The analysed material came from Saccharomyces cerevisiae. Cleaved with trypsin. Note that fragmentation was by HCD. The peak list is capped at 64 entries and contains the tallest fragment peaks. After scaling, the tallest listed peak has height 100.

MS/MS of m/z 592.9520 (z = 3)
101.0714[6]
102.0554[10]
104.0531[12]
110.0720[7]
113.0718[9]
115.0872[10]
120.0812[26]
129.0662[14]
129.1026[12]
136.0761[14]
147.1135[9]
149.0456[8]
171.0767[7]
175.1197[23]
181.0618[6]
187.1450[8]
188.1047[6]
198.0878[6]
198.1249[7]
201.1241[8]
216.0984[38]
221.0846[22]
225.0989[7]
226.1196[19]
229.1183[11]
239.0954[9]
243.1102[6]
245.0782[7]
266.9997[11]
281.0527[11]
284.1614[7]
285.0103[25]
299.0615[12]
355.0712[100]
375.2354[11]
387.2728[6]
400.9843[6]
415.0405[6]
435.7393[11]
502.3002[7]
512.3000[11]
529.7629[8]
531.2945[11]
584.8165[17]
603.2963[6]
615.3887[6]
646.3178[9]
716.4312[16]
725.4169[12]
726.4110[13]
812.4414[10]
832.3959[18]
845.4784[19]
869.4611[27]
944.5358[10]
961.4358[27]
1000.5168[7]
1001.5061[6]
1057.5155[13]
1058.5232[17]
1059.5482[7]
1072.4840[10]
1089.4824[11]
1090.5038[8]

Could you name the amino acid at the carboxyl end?
R, arginine.

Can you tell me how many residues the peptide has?
The peptide has 17 residues.

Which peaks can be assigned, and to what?
175.1197 = y1 +R, 375.2354 = y3 +SI, 512.3000 = y4 +H, 725.4169 = y7 +GGV, 812.4414 = y8 +S, 869.4611 = y9 +G, 1000.5168 = y10 +M, 1057.5155 = y11 +G, 216.0984 = b2 +TN, 198.0878 = b2-H2O, 188.1047 = a2, 102.0554 = immonium E, 104.0531 = immonium M, 110.0720 = immonium H, 120.0812 = immonium F, 1058.5232 = y11 isotope

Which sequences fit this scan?
TNLDEFGMGSGGVHSIR
ID confidence: confident
Lower-ranked matches: n/a
Probable co-eluting peptide: QNVETLDIVR (2+), giving 243.1102 = b2, 387.2728 = y3, 502.3002 = y4, 615.3887 = y5, 716.4312 = y6, 845.4784 = y7